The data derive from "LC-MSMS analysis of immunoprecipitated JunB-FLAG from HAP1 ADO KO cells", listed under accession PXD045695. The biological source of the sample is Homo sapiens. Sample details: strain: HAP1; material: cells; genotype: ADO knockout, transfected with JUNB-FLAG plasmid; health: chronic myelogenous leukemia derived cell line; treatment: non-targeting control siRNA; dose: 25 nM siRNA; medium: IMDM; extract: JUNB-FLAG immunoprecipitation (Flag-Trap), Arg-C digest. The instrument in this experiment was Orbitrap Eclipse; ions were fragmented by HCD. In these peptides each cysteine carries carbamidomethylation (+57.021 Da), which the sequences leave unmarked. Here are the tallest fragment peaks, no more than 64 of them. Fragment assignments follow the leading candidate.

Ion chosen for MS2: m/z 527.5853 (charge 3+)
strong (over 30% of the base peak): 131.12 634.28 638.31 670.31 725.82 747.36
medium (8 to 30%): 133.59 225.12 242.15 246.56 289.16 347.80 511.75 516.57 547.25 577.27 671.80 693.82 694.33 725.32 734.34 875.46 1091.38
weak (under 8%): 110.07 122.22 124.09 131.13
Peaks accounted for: {"289.16": "y2 +NR", "547.25": "y4 +EE", "634.28": "y5 +S", "747.36": "y6 +L", "875.46": "y7 +K", "511.75": "y8++ +M[Oxidation]", "577.27": "y9++ +M", "670.31": "y11++ +GE", "734.34": "y12++ +Q", "242.15": "b2 +LQ", "638.31": "y11-CH4SO++", "725.32": "y12-H2O++", "725.82": "y12-NH3++", "225.12": "b2-NH3"}
Ranking:
1) LQGEMM[Oxidation]KLSEENR	0.85
2) LQGEM[Oxidation]MKLSEENR	0.15
Too few site-determining ions to place the modification firmly.
Modifications: oxidation on M6; Molecular formula: C63H109N19O24S2; Monoisotopic mass: 1579.7334 Da; Precursor error: +0.4 ppm; Share of listed intensity explained: 71%; Bond coverage: 9 of 12; Protein: Vesicle-associated membrane protein-associated protein A (VAPA, Q9P0L0); Residues: 182-194; Species: Homo sapiens